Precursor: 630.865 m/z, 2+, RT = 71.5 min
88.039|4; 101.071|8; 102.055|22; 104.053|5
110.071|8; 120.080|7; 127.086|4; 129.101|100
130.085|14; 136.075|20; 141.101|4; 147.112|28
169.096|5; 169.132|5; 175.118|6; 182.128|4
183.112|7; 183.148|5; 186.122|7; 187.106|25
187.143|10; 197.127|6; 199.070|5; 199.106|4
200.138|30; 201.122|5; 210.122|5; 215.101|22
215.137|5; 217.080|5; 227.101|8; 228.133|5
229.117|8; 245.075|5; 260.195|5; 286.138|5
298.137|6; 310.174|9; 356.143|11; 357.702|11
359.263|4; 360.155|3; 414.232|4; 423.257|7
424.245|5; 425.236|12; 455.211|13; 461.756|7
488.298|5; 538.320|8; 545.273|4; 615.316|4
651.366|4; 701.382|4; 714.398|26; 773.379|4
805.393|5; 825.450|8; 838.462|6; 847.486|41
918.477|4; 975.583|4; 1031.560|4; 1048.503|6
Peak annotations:
- a1, 88.04
- y1-H2O, 129.10
- y1-NH3, 130.09
- Imm-Y, 136.08
- y1, 147.11
- a2, 187.11
- b2, 215.10
- b3, 286.14
- y2, 310.17
- b4, 414.23
- y3, 423.26
- y7(2+), 424.25
- int. PVID, 425.24
- y8(2+), 488.30
- int. PVIDL, 538.32
- y5, 651.37
- int. PVIDLY, 701.38
- b8, 838.46
- y7, 847.49
- y8, 975.58
Best candidate: DVAKPVIDLYK
Certainty: near certain
Modifications: none
Elemental formula: C59H97N13O17
Cleavages seen: 7 of 10
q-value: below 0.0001
Protein's organism: Sparus aurata
Neutral mass: 1259.715 Da
Stretches of unproven order: D1-V2, P5-V6, I7-D8

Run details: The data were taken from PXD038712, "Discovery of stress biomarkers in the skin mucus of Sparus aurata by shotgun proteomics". The sample material stems from Sparus aurata. Conditions of this sample: material: skin mucus; treatment: hypoxia. Protease for the digest: trypsin. Instrument | Q Exactive.